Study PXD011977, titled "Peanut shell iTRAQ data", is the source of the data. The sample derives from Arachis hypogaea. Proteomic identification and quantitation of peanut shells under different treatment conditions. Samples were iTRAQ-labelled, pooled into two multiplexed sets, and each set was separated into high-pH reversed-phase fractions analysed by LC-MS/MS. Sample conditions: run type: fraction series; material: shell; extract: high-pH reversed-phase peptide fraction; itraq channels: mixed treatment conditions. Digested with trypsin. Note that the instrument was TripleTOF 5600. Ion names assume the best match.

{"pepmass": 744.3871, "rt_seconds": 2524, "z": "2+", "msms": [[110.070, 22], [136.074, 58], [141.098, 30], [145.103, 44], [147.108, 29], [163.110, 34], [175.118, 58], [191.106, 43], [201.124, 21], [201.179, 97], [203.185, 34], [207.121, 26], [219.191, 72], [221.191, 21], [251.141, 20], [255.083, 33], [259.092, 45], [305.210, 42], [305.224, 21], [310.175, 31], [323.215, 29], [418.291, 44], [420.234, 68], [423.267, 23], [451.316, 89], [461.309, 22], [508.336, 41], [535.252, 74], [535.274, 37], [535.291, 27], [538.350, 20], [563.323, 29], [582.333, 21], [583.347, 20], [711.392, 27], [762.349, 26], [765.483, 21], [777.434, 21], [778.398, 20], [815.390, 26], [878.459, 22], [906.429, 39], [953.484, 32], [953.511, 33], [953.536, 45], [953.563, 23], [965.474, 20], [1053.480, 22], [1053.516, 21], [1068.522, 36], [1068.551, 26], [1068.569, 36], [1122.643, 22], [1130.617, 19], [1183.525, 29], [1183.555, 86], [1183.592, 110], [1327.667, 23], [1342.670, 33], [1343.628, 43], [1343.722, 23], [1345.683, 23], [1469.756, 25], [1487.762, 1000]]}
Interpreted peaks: 175.118 = y1, 305.210 = tag ion, 420.234 = b1, 535.274 = b2, 582.333 = y4, 711.392 = y5, 906.429 = b5, 953.511 = y7, 1053.516 = b6, 1068.522 = y8, 1487.762 = precursor
Best candidate: (itraq8)-DDIEEFIFR (strong)
Modified residues: an iTRAQ 8-plex tag on the N-terminus
Explained intensity: 42%
Backbone bonds with an ion: 6 of 8
Protein: TLDc domain-containing protein (Ahy_A06g028315, A0A445CQS7)
Residues: 98-106
Organism: Arachis hypogaea
Neutral mass: 1486.760 Da
Order taken from the database: I3-E4, I7-F8